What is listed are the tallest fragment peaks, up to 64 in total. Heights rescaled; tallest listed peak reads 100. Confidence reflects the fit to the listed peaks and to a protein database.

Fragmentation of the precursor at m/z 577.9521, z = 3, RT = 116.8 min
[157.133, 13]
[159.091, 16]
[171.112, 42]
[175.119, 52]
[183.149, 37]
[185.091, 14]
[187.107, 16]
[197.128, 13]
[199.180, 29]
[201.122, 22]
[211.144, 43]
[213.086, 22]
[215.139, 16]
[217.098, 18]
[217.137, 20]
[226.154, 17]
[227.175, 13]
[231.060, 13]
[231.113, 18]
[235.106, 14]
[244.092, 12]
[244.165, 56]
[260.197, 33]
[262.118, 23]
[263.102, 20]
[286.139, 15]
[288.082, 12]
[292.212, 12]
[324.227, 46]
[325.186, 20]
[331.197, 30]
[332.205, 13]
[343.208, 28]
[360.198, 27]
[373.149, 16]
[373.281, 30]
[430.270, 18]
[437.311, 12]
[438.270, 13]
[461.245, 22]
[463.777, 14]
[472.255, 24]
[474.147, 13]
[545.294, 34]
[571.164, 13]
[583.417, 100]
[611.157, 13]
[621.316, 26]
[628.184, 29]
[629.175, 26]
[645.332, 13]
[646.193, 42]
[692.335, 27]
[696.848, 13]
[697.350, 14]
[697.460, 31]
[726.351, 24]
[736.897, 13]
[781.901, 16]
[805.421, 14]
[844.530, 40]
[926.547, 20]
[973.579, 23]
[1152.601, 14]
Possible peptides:
- QDDDDGLEFNPLLLK - 0.99
Elemental formula: C76H118N18O28
Monoisotopic mass: 1730.8363 Da
Precursor mass error: -1.1 ppm
Bond coverage: 9 of 14
Source protein: DNA-directed RNA polymerase subunit alpha (rpoA, Q5LW32)
Position in protein: 242-256
Species: Ruegeria pomeroyi
Observed mass: 1730.834 Da
Residues whose order the peaks leave open: Q1-D2, D5-G6, P11-L12, L14-K15
Assigned peaks:
ion	m/z
y5+	583.417
PLL internal	324.227
b6+	646.193
y7+	844.530
y2+	260.197
y6+	697.460
y3+	373.281
b6-H2O+	628.184
b6-NH3+	629.175
FNPL internal	472.255
y8+	973.579
NPL internal	325.186
DGL internal	286.139
b5-H2O+	571.164
b4+	474.147
NPLL internal	438.270
y5++	292.212
DDG internal	288.082
b2+	244.092
PLLL internal	437.311

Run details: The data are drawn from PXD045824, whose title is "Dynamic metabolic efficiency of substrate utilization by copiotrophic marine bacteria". Species in the dataset: Alteromonas macleodii and Ruegeria pomeroyi DSS-3. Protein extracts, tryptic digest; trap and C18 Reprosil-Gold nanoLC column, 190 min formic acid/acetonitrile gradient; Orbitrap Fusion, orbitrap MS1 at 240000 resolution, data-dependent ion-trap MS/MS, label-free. Conditions of this sample: strain: DSS-3; material: cells; medium: glucose + acetate. The peptides result from digestion with trypsin. Analysis was carried out on Orbitrap Fusion.